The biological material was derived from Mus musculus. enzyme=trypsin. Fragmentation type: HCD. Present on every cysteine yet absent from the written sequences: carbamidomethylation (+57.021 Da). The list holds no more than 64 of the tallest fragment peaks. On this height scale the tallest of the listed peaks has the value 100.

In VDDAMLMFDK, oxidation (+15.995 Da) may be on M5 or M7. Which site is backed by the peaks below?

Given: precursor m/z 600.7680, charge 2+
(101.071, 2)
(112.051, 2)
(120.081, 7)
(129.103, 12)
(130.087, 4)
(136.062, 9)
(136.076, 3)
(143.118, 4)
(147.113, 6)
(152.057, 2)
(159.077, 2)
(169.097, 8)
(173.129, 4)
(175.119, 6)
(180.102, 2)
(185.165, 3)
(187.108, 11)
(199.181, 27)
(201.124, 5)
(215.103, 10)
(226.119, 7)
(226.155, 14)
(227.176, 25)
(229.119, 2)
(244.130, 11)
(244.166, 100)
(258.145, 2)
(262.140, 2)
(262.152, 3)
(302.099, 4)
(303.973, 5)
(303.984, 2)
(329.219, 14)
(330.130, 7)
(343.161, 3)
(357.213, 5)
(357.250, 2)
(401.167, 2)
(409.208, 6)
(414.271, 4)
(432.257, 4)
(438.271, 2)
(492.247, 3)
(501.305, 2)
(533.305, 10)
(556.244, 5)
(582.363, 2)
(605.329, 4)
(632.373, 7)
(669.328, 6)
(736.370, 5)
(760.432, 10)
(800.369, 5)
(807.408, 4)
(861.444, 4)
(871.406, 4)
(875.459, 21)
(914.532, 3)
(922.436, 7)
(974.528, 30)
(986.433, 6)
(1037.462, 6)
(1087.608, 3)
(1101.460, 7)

The modification is located at M7, i.e. VDDAMLM(+15.99)FDK. The observation of y4+ at 556.244 and y5+ at 669.328 is consistent with M7 and inconsistent with M5.

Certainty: 99%
Matched peaks:
120.081: imm(F)
129.103: y1-H2O+
130.087: y1-NH3+
147.113: y1+
187.108: a2+
215.103: b2+
244.130: y2-H2O+
262.140: y2+
330.130: b3+
401.167: b4+
409.208: y3+
492.247: y4-CH4SO+
556.244: y4+
605.329: y5-CH4SO+
669.328: y5+
736.370: y6-CH4SO+
800.369: y6+
807.408: y7-CH4SO+
871.406: y7+
922.436: y8-CH4SO+
986.433: y8+
1037.462: y9-CH4SO+
1101.460: y9+
Probable co-eluting peptide: ILVDQVTGISR, 2+, precursor 600.85. Ions: y1+ 175.119, b2+ 227.176, y2+ 262.152, y4+ 432.257, y5+ 533.305, y6+ 632.373, y7+ 760.432, y8+ 875.459, y9+ 974.528, y10+ 1087.608